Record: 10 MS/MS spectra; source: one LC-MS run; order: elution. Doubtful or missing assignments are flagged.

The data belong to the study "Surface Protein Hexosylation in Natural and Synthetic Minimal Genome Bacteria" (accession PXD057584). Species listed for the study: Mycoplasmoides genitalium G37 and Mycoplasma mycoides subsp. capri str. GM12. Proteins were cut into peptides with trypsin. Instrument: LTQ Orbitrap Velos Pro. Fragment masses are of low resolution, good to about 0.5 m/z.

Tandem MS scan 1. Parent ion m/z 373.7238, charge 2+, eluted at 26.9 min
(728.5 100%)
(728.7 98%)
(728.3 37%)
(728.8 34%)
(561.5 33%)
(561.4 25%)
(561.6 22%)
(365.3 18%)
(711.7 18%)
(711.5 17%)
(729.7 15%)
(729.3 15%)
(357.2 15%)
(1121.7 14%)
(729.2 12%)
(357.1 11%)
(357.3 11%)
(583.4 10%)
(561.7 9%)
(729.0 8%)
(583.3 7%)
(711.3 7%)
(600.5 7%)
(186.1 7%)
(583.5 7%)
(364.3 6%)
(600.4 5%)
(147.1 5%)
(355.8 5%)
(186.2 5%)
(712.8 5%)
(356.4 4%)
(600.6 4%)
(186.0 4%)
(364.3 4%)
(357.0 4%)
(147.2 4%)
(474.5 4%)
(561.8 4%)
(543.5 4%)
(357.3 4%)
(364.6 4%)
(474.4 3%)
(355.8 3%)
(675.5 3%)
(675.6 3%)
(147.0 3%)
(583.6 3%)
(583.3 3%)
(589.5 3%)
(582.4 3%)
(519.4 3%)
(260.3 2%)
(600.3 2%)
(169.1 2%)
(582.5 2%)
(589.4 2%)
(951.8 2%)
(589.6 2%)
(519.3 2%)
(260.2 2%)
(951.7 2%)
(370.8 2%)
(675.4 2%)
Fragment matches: y(5) 561.5 | b(4)-NH3 357.2 | b(6)-NH3 583.4 | b(6) 600.5 | b(2) 186.1 | y(1) 147.1 | y(4) 474.5 | y(5)-H2O 543.5 | y(6) 675.5 | b(6)-H2O 582.4 | y(2) 260.3 | b(2)-NH3 169.1
Peptide candidates:
1) ANSTLIK (medium)
Observed mass: 745.433 Da

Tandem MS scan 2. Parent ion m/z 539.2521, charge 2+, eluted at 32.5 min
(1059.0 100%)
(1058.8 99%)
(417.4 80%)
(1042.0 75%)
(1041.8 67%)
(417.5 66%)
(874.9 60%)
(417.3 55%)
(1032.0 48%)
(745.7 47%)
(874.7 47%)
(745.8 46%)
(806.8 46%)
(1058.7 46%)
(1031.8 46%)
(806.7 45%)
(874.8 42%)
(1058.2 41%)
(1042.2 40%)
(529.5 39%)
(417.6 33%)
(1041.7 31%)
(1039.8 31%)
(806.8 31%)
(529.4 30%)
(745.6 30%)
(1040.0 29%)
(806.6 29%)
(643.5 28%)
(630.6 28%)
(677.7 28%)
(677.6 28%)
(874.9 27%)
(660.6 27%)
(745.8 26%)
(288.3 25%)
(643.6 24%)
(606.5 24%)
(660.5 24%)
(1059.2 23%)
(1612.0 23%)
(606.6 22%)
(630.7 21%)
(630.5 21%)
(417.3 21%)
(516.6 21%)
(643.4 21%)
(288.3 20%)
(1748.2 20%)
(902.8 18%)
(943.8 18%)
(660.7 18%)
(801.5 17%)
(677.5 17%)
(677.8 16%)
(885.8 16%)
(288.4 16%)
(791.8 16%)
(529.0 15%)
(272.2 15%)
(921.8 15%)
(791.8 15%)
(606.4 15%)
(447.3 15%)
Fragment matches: y(3) 417.4 | y(7) 874.9 | y(6) 745.7 | prec-H2O 2+ 529.5 | b(6)-NH3 643.5 | y(5) 630.6 | b(6) 660.6 | y(2) 288.3 | y(4) 516.6 | b(8) 902.8 | b(4) 447.3
Peptide candidates:
1) SDEDNVEIR at M+1 (fairly high)
Molecular formula: C42H69N13O20 | Calculated mass: 1075.4782 Da | Observed mass: 1076.490 Da (M+1 peak)

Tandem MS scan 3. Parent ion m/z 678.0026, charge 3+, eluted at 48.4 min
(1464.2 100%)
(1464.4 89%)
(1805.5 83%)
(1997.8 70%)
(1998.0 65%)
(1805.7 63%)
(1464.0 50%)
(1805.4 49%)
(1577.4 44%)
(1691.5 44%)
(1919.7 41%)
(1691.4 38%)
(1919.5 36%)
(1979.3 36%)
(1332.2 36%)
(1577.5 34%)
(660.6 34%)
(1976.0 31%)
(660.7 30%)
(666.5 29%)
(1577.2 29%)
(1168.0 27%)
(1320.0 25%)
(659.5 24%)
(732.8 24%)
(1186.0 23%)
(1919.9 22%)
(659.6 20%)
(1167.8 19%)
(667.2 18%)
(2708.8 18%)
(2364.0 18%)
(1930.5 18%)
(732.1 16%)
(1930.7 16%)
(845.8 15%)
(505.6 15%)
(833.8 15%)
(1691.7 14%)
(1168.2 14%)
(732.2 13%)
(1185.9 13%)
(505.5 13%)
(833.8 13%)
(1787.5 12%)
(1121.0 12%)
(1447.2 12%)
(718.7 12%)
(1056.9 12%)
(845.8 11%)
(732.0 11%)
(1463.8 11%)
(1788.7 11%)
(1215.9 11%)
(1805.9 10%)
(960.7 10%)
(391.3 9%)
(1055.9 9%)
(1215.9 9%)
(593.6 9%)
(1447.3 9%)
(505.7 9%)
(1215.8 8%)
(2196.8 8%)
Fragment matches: y(13) 1464.2 | y(16) 1805.4 | y(14) 1577.2 | y(13) 2+ 732.8 | y(7) 833.8 | y(10) 1121.0 | y(6) 718.7
Peptide candidates:
1) LNNNLN[Deamidated]NNSTVDSEINKK (very low)
2) LNNNLNNN[Deamidated]STVDSEINKK (very low)
3) LN[Deamidated]NNLNNNSTVDSEINKK (very low)
4) LNNNLNN[Deamidated]NSTVDSEINKK (very low)
Observed mass: 2030.986 Da

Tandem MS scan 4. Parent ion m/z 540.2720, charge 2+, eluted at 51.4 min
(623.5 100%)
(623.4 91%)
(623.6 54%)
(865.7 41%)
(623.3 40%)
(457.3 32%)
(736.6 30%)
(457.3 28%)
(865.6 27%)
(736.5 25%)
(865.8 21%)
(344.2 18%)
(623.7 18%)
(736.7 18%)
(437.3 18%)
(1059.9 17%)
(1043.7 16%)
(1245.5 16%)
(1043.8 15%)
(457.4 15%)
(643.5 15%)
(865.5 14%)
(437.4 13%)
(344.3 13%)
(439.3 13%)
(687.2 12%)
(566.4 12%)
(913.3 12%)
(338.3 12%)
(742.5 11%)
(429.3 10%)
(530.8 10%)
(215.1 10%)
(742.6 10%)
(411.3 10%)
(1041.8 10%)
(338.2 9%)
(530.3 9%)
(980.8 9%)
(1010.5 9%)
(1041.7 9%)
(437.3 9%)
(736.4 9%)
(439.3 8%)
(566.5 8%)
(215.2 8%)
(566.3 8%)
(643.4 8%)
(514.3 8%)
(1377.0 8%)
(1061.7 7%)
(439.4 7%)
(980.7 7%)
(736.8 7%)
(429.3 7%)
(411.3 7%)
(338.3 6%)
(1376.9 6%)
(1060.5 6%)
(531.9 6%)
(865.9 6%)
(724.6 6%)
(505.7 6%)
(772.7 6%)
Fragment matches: y(5) 623.5 | y(7) 865.7 | b(4) 457.3 | y(6) 736.6 | b(3) 344.2 | y(3) 437.3 | b(6) 643.5 | b(4)-H2O 439.3 | y(4) 566.4 | y(2) 338.3 | b(7) 742.5 | b(2) 215.1 | y(8) 980.8 | b(5) 514.3 | a(4) 429.3 | b(7)-H2O 724.6
Peptide candidates:
1) VDELGEVYR (high)
Molecular formula: C47H74N12O17 | Calculated mass: 1078.5295 Da | Observed mass: 1078.529 Da

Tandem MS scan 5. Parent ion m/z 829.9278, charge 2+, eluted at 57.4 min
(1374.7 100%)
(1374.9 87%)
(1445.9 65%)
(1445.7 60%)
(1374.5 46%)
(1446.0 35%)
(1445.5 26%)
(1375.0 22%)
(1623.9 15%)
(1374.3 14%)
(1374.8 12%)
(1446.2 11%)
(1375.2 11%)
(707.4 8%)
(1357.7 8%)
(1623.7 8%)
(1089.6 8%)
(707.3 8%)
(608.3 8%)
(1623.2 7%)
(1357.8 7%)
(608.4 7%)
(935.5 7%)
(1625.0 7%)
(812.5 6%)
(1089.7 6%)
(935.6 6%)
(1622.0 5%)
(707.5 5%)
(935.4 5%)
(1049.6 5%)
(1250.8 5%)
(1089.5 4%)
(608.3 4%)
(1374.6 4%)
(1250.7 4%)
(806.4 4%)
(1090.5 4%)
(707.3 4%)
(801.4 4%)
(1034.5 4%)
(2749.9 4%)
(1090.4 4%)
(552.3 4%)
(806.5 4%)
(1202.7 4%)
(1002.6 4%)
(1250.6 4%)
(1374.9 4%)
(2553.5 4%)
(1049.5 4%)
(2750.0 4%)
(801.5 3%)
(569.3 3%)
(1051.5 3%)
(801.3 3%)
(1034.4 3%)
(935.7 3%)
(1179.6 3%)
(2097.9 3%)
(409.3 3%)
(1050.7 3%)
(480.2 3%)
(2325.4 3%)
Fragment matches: y(12) 1374.7 | y(13) 1445.9 | y(6) 707.4 | y(12)-NH3 1357.7 | y(5) 608.3 | y(9) 1049.6 | b(12) 1250.8 | y(7) 806.4 | b(10)-NH3 1034.5 | b(10) 1051.5 | y(8) 935.7 | b(11) 1179.6 | y(3) 409.3 | y(9) M+1 1050.7 | y(4) 480.2
Peptide candidates:
1) VNAPNNNEVVQAYVK (high)
Molecular formula: C72H115N21O24 | Calculated mass: 1657.8424 Da | Observed mass: 1657.841 Da

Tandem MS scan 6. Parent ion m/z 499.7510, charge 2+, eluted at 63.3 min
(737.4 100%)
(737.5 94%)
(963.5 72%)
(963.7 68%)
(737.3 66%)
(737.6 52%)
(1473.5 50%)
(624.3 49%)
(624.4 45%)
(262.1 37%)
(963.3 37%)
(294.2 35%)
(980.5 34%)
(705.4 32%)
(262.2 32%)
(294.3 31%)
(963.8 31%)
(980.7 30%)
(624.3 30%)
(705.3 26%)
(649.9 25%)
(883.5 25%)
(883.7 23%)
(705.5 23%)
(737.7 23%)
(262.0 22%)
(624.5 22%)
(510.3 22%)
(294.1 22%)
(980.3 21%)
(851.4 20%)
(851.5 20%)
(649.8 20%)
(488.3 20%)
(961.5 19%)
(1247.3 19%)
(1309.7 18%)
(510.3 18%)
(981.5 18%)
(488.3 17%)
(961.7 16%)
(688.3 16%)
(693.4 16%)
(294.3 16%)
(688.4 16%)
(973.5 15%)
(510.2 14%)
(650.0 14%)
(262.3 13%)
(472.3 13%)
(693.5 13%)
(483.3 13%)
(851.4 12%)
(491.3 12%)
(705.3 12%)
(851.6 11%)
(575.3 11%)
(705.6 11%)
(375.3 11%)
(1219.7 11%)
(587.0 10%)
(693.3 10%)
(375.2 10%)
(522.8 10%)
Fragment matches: y(6) 737.4 | y(5) 624.3 | b(2) 262.1 | y(2) 294.2 | b(6) 705.4 | y(4) 510.3 | y(7) 851.4 | b(6)-NH3 688.3 | b(4)-NH3 472.3 | b(3) 375.3
Peptide candidates:
1) FNLNTDFK (fairly high)
Molecular formula: C46H67N11O14 | Calculated mass: 997.4869 Da | Observed mass: 997.487 Da

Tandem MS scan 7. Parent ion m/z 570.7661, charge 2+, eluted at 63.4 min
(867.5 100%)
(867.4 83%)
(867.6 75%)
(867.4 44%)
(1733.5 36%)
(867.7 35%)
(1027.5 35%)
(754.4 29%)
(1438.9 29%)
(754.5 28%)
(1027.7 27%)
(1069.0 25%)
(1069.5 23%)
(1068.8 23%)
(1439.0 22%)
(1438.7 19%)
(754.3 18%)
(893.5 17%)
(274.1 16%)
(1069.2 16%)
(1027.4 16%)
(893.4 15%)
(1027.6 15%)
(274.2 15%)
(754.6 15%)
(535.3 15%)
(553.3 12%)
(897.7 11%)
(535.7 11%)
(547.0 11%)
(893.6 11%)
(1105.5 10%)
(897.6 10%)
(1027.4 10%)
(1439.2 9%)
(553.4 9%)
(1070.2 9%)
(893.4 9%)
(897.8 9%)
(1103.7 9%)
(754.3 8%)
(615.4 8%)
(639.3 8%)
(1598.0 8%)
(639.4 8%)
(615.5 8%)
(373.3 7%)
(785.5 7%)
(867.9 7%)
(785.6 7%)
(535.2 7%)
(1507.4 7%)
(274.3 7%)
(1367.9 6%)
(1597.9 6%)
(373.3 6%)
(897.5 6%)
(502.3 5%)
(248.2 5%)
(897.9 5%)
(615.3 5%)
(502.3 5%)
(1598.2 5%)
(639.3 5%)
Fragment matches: y(7) 867.5 | y(8) 1027.5 | y(6) 754.4 | b(7) 893.5 | b(2) 274.1 | y(5) 639.3 | b(4) 502.3 | y(2) 248.2
Peptide candidates:
1) IC[Carbamidomethyl]LDEFDTK (fairly high)
Molecular formula: C49H77N11O18S | Calculated mass: 1139.5169 Da | Observed mass: 1139.518 Da

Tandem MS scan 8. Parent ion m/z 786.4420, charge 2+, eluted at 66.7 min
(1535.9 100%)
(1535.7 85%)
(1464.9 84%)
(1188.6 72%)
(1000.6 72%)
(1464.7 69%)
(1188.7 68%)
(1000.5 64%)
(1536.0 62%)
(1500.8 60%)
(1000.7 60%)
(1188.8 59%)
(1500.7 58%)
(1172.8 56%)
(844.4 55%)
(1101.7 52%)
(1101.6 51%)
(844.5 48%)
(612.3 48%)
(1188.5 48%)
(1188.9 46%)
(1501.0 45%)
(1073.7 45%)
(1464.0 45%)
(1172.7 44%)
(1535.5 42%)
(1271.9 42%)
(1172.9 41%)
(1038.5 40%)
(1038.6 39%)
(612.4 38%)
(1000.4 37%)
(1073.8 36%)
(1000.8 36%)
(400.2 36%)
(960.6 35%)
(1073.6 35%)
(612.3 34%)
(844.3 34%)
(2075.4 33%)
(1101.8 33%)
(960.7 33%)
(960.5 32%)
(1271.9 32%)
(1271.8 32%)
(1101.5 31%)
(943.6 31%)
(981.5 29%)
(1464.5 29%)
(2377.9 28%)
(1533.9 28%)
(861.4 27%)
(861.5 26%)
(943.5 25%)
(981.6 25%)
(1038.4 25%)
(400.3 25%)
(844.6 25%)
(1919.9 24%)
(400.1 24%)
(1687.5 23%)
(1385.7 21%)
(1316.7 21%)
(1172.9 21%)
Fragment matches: y(11) 1172.8 | b(5) 612.3 | y(10) 1073.7 | y(12) 1271.9 | b(3) 400.2 | y(9) 960.6 | y(8) 861.4 | y(9)-NH3 943.5 | y(8)-NH3 844.6
Peptide candidates:
1) YHVVIVEATTQAIK (medium)
Observed mass: 1570.869 Da

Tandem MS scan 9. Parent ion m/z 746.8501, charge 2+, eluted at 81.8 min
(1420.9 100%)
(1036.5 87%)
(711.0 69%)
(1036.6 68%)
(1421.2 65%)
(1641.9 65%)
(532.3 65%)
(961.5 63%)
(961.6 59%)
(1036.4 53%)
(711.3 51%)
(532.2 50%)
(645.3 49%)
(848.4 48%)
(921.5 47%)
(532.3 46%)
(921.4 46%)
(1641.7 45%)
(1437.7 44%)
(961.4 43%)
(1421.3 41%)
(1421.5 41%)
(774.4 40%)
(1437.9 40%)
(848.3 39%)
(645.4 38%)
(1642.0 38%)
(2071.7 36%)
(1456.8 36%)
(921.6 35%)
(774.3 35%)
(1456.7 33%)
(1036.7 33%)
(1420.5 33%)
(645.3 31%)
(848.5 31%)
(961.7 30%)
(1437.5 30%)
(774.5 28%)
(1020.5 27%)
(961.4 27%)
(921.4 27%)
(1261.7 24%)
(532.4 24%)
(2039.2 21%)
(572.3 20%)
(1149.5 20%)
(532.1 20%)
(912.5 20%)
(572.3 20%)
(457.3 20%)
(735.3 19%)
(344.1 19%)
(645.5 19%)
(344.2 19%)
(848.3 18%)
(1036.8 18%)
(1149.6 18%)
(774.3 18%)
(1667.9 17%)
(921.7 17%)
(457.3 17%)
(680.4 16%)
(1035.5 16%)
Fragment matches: y(8) 1036.5 | y(4) 532.3 | b(8) 961.5 | y(5) 645.3 | b(7) 848.4 | y(7) 921.5 | y(6) 774.4 | b(5) 572.3 | y(9) 1149.5 | b(4) 457.3 | b(3) 344.1 | y(11)-H2O 2+ 680.4
Peptide candidates:
1) DDLLDFQ[Deamidated]IDQNR (fairly high)
Molecular formula: C63H97N17O25 | Calculated mass: 1491.6842 Da | Observed mass: 1491.686 Da

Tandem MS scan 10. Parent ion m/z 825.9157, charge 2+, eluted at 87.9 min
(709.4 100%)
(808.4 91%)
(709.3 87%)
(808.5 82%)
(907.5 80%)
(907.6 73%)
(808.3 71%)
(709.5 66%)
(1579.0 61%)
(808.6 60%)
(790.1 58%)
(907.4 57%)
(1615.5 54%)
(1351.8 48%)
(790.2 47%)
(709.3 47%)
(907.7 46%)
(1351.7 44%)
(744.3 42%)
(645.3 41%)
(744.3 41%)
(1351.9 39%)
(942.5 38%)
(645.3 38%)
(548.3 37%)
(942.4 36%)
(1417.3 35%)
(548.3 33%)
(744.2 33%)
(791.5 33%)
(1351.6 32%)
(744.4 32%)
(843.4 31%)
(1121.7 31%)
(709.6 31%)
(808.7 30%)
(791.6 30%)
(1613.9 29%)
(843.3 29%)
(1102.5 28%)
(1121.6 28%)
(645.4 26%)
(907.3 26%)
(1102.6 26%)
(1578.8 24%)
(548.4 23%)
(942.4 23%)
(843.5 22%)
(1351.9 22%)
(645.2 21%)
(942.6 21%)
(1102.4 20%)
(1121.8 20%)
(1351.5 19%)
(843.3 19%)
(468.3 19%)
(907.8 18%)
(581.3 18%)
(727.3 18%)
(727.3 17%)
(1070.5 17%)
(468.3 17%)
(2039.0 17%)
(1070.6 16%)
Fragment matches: y(7) 709.4 | y(8) 808.4 | y(9) 907.5 | y(13) 1351.8 | b(6) 744.3 | b(5) 645.3 | b(8) 942.5 | b(7) 843.4 | y(11) 1121.7 | y(4) 468.3 | y(5) 581.3 | b(6)-NH3 727.3 | b(10) 1070.5
Peptide candidates:
1) [Carbamidomethyl]-LEDDDVVVGAISSFK (low)
2) LE[Carbamidomethyl]DDDVVVGAISSFK (very low)
Observed mass: 1649.817 Da